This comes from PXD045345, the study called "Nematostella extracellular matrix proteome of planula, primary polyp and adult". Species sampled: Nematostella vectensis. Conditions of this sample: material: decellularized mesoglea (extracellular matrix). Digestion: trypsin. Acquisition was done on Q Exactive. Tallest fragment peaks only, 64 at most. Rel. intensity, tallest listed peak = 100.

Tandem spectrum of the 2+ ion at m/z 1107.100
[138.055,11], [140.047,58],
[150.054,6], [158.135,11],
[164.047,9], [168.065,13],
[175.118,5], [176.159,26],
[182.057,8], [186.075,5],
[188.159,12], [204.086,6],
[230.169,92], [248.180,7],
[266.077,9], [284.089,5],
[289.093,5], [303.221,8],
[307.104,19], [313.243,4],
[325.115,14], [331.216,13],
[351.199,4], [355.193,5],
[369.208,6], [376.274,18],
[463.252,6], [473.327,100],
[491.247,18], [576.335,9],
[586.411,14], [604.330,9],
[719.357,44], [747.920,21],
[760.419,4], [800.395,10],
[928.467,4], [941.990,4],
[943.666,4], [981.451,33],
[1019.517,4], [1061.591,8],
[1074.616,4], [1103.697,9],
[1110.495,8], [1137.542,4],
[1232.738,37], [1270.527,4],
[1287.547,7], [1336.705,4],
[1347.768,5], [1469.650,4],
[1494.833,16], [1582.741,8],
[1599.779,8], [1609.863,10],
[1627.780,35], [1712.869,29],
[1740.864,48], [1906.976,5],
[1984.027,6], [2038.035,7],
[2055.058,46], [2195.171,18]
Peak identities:
230.169 → tag ion
303.221 → a1
331.216 → b1
376.274 → y1
463.252 → a2
473.327 → y2
491.247 → b2
576.335 → a3
586.411 → y3
604.330 → b3
719.357 → b4
747.920 → y8++
760.419 → int(EC[+57.0215]K[+229.1629]L)
941.990 → y11++
943.666 → y4
981.451 → b6
1103.697 → y5
1110.495 → b7
1232.738 → y6
1270.527 → b8
1347.768 → y7
1494.833 → y8
1599.779 → a9
1609.863 → y9
1627.780 → b9
1712.869 → a10
1740.864 → b10
Suggested sequence: [+229.1629]-TC[+57.0215]IDFDEC[+57.0215]K[+229.1629]LPK[+229.1629] - 99%
Modifications: a TMT 6/10/11-plex tag on the N-terminus, carbamidomethylation on C2, carbamidomethylation on C8, a TMT 6/10/11-plex tag on K9 and a TMT 6/10/11-plex tag on K12; Molecular formula: C89[13C]12H164N19[15N]3O28S2; Calculated mass: 2212.1840 Da; Share of listed intensity explained: 61%; Source protein: EGF-like domain-containing protein (NEMVEDRAFT_v1g80370, A7RGE4); Position in protein: 454-465; Measured neutral mass: 2212.185 Da